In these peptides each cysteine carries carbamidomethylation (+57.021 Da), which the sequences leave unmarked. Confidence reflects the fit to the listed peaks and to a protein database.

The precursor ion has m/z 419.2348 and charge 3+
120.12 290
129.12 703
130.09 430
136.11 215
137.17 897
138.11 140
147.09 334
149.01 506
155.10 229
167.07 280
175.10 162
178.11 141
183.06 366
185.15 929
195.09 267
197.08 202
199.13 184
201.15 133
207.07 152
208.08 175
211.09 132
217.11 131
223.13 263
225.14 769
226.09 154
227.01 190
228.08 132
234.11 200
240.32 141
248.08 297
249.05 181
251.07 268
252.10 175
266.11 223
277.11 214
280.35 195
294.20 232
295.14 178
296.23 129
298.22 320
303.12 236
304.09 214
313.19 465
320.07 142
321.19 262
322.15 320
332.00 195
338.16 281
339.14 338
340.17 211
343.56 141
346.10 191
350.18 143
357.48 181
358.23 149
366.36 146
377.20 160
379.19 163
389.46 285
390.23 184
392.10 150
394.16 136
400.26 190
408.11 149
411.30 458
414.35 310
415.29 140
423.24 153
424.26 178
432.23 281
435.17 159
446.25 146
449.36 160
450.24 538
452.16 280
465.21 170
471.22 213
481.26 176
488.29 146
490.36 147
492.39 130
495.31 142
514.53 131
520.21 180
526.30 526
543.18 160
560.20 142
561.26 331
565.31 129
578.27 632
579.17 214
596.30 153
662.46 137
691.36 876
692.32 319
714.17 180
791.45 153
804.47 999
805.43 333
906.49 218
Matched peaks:
ion	m/z
y1 +R[+10.0083]	185.15
y2 +Q	313.19
y3 +H	450.24
y4 +Q	578.27
y5 +I	691.36
y6 +L	804.47
y7++ +H	471.22
b4	452.16
b5 +L	565.31
y1-H2O	167.07
y3-H2O	432.23
b2-NH3	211.09
b4-NH3	435.17
y4 isotope	579.17
y5 isotope	692.32
y6 isotope	805.43
Peptide call: LNSHLIQHQR[+10.0083] - 99%
Monoisotopic mass: 1254.6821 Da
Explained intensity: 26%
Protein: Zinc finger protein 655 (ZNF655, Q8N720)
Position in protein: 391-400
Organism: Homo sapiens
Measured neutral mass: 1254.683 Da
Stretches of unproven order: L1-S3

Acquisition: Species sampled: Homo sapiens. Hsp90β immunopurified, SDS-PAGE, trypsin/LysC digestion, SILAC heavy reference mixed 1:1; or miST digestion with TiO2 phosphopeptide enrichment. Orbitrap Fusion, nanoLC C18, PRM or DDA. Instrument used: Orbitrap Fusion. MS2 resolution: low (0.5 m/z tolerance).